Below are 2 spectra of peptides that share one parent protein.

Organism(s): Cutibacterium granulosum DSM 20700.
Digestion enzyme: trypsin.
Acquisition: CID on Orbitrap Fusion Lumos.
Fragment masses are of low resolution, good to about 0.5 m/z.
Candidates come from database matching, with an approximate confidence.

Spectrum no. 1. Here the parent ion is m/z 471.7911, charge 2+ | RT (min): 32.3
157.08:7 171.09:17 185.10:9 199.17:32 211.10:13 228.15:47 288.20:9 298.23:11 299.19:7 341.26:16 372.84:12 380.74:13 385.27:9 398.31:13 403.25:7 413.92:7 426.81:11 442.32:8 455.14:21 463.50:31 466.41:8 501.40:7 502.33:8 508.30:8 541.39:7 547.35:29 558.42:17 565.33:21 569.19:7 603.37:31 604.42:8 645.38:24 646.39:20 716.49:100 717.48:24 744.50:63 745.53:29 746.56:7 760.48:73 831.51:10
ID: VVVSGVNIR (prob. 99%)
Matched peaks: 744.50 (y7), 199.17 (b2), 745.53 (y7 iso1), 645.38 (y6), 558.42 (y5), 171.09 (a2), 372.84 (y7++), 298.23 (b3), 385.27 (b4), 288.20 (y2), 442.32 (b5), 157.08 (y1-H2O), 541.39 (b6), 501.40 (y4)

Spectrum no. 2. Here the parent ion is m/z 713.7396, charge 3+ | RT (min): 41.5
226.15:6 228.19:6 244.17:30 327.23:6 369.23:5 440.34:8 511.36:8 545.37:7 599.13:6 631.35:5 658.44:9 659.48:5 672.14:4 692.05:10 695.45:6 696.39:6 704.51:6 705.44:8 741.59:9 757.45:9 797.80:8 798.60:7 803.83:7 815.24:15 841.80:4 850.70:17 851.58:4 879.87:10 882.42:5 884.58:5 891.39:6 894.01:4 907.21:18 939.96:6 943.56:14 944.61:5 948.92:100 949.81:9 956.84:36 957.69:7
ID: VKVIAGNDKGTIGEVLSVDPK (prob. 99%)
Matched peaks: 948.92 (b19++), 956.84 (y19++), 244.17 (y2), 907.21 (y18++), 850.70 (y17++), 815.24 (y16++), 943.56 (y9), 692.05 (b14++), 658.44 (y6), 757.45 (y7), 741.59 (b15++), 797.80 (b16++), 440.34 (b4), 511.36 (b5), 545.37 (y5), 228.19 (b2), 327.23 (b3), 226.15 (y2-H2O), 659.48 (y6 iso1), 944.61 (y9 iso1), 672.14 (y13++)

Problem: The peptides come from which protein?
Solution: Large ribosomal subunit protein uL24 (rplX, U1F7Y2).

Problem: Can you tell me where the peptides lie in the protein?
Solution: VKVIAGNDKGTIGEVLSVDPK (12-32), VVVSGVNIR (36-44).

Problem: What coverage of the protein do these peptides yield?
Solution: 30 of its 122 residues (25%).